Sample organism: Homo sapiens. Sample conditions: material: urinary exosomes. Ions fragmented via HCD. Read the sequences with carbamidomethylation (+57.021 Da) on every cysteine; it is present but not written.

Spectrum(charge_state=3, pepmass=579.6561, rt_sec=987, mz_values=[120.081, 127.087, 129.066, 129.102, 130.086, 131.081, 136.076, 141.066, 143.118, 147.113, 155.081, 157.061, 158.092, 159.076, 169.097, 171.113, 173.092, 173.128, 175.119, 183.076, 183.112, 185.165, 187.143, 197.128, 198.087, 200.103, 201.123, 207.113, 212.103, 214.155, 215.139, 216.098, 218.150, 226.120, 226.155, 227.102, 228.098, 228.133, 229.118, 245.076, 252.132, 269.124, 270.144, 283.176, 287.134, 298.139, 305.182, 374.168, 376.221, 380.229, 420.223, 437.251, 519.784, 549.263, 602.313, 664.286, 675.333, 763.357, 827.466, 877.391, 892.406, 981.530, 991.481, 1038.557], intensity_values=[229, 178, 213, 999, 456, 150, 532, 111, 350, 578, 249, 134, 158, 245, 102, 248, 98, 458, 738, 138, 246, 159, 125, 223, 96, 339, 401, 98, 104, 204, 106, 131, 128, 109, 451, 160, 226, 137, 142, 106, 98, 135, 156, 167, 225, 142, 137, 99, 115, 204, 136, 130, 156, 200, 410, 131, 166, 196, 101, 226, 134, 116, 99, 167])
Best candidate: ISSAQIVGPGPKPEASAK
Confidence: 99%
Other candidates: none close
Modified residues: none; Chemical formula: C76H129N21O25; Theoretical neutral mass: 1735.9468 Da; Error: -0.2 ppm; Cleavages seen: 9 of 17; Protein match: IST1 homolog (IST1, P53990); Organism: Homo sapiens; Residues whose order the peaks leave open: I1-S2, S3-V7, P9-G10, P11-K12, P13-E14
Fragment matches: y1 147.113, y2 218.150, y3 305.182, y4 376.221, y6 602.313, y8 827.466, y10 981.530, y11 1038.557, y11^2+ 519.784, b2 201.123, y1-H2O 129.102, y1-NH3 130.086, b2-H2O 183.112, b3-H2O 270.144, a2 173.128, internal GPG 212.103, internal PGP 252.132, internal SAQ-H2O 269.124, internal GPK 283.176, internal SAQ 287.134, internal PEA 298.139, internal SSAQ 374.168, internal PGPK 380.229